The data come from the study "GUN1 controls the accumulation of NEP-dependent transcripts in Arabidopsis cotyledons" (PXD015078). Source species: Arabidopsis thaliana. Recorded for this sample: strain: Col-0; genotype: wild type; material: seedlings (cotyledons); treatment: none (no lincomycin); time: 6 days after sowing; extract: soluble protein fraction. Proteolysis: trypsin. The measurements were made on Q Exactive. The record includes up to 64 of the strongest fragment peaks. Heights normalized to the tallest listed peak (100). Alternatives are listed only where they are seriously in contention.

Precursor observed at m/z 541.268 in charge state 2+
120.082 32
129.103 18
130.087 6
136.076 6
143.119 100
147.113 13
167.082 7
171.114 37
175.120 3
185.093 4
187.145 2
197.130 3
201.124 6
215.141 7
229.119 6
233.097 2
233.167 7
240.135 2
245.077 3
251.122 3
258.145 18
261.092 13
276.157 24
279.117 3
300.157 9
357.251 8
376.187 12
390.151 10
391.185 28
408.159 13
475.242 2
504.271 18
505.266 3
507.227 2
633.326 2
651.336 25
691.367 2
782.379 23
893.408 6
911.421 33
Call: AVEMFIDEK
Probability: 99%
Runners-up: none
Calculated mass: 1080.5161 Da
Matched intensity: 89%
Fragment ions: F immonium (120.082) | y1-H2O (129.103) | y1-NH3 (130.087) | a2 (143.119) | y1 (147.113) | b2 (171.114) | int(VE-CO) (201.124) | int(VE) (229.119) | int(EM-CO) (233.097) | int(DE) (245.077) | int(MF-CO) (251.122) | y2-H2O (258.145) | int(EM) (261.092) | y2 (276.157) | int(MF) (279.117) | b3 (300.157) | int(FID) (376.187) | int(EMF-H2O) (390.151) | y3 (391.185) | int(EMF) (408.159) | y4 (504.271) | int(VEMF) (507.227) | y5-H2O (633.326) | y5 (651.336) | y6 (782.379) | y7-H2O (893.408) | y7 (911.421)